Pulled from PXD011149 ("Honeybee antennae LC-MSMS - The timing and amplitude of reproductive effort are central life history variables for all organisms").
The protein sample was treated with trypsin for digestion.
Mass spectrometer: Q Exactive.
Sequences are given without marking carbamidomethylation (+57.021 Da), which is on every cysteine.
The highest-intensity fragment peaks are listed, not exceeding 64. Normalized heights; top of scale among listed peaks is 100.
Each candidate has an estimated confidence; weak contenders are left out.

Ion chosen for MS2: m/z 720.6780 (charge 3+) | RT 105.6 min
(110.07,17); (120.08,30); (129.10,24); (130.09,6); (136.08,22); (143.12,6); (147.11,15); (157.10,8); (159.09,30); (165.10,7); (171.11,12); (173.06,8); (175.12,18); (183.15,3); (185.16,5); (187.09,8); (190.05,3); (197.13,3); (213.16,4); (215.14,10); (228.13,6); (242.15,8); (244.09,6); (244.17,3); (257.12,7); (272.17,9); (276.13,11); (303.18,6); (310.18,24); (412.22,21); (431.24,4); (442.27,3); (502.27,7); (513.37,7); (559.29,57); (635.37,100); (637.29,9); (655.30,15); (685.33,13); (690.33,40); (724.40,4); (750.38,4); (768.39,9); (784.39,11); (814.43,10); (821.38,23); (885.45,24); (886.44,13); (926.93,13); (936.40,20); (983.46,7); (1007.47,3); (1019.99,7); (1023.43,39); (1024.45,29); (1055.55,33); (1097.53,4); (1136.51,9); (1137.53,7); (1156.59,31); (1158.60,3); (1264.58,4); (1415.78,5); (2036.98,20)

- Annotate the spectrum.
  b(2) (173.06); y(1) (175.12); b(3) (244.09); internal GAQ (257.12); y(3) (303.18); y(4) (431.24); y(5) (502.27); y(6) (559.29); b(8)-18 (637.29); b(8) (655.30); y(7) (690.33); b(9)-18 (750.38); b(9) (768.39); y(8) (821.38); y(9) (936.40); b(11)-17 (1007.47); y(10) (1023.43); y(11) (1136.51); y(12) (1264.58)

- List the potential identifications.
  DGAGPSGLLQQISDMMGAQGAR
Confidence in the match: 0.99

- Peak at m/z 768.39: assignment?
  The annotation at m/z 768.39 is b(9), which stands for the first 9 residues (DGAGPSGLL), charge 1+.

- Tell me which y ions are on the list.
  y1, y3, y4, y5, y6, y7, y8, y9, y10, y11 and y12.